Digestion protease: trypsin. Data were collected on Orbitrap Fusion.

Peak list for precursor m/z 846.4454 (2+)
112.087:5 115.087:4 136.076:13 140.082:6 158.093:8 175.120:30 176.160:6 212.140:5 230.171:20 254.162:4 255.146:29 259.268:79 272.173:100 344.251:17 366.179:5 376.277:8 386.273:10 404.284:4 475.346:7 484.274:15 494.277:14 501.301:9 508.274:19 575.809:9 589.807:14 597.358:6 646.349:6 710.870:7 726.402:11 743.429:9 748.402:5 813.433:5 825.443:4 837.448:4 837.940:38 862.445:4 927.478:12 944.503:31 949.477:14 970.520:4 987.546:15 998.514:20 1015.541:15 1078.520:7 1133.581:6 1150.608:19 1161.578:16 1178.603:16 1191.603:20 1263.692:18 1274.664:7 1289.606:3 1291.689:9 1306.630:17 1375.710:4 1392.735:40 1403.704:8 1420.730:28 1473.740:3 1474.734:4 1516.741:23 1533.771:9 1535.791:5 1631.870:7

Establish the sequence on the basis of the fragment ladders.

Precursor record: m/z 846.4454 | charge 2+ | neutral mass 1690.876 Da.

y series | from C-terminus | start H2O + H+ (19.018):
y1 175.120: +156.102 = R
y2 272.173: +97.053 = P
y 748.402: +476.229 = residues not identified by this step
y 862.445: +114.043 = N
y 949.477: +87.032 = S
y 1078.520: +129.043 = E
y 1191.603: +113.083 = L/I
y 1306.630: +115.027 = D
What remains between the final y ion and the whole peptide (MH+)? 385.25 = R with the terminal +229.16

With a proton (1.007) as the starting point, the b ladder from the N-terminus reads:
b1 386.273: +385.266 = R with the terminal +229.16
b2 501.301: +115.028 = D
b4 743.429: +242.128 = possibly E + L/I
b6 944.503: +201.074 = possibly N + S
b7 1015.541: +71.038 = A
b8 1178.603: +163.062 = Y
b9 1291.689: +113.086 = L/I
b10 1420.730: +129.041 = E
MH+ less water exceeds the last b ion by 253.14, corresponding to possibly P + R

Record: peptide (tmt)-RDIESNAYLEPR, matched; mass 1690.884 Da, calculated. Caveat: nothing in these steps tells L from I.

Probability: 99%
Fragment assignments: 175.120 y1, 272.173 y2, 748.402 y6, 862.445 y7, 949.477 y8, 1078.520 y9, 1191.603 y10, 1306.630 y11, 386.273 b1, 501.301 b2, 743.429 b4, 944.503 b6, 1015.541 b7, 508.274 b7^2+, 1178.603 b8, 589.807 b8^2+, 1291.689 b9, 646.349 b9^2+, 1420.730 b10, 710.870 b10^2+, 158.093 y1-17, 254.162 y2-18, 255.146 y2-17, 1289.606 y11-17, 484.274 b2-17, 597.358 b3-17, 726.402 b4-17, 813.433 b5-17, 927.478 b6-17, 998.514 b7-17, 1161.578 b8-17, 1274.664 b9-17, 1403.704 b10-17, 987.546 a7, 1150.608 a8, 1263.692 a9, 1392.735 a10, 837.448 prec-18^2+, 837.940 prec-17^2+, 112.087 imm(R-17), 136.076 imm(Y), 230.171 cleaved tag